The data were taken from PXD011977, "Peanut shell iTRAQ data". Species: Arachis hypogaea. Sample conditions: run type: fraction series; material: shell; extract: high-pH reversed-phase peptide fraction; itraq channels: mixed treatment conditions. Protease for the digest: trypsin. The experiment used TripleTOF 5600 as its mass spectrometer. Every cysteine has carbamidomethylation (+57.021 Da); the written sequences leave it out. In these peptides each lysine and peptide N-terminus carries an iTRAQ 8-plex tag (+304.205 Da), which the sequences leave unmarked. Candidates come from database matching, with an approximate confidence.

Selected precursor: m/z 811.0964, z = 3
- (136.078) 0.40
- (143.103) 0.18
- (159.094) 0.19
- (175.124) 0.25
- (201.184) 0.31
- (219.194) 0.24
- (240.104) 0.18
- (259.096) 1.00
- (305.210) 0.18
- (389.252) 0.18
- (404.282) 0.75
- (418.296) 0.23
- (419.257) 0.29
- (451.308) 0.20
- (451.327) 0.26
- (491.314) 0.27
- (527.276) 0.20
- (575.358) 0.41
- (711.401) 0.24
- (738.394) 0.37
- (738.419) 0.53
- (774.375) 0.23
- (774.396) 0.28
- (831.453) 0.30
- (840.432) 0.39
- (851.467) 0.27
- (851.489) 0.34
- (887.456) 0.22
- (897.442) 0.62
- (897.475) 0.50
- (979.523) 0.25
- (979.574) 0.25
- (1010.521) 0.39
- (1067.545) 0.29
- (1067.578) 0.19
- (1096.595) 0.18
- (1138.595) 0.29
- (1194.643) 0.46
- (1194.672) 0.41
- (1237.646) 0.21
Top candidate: VSYGEGIGAVSQQLYSVLTR (0.99)
PTMs: only the fixed ones
Chemical formula: C101[13C]7H175N28[15N]O34
Calculated monoisotopic mass: 2430.3061 Da
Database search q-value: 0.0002
Marked peaks:
imm(Y) 136.078
y3 389.252
b1 404.282
b2 491.314
y5 575.358
b4 711.401
y6 738.419
b5 840.432
y7 851.489
b6 897.475
y8 979.574
b8 1067.578
b9 1138.595
y10 1194.643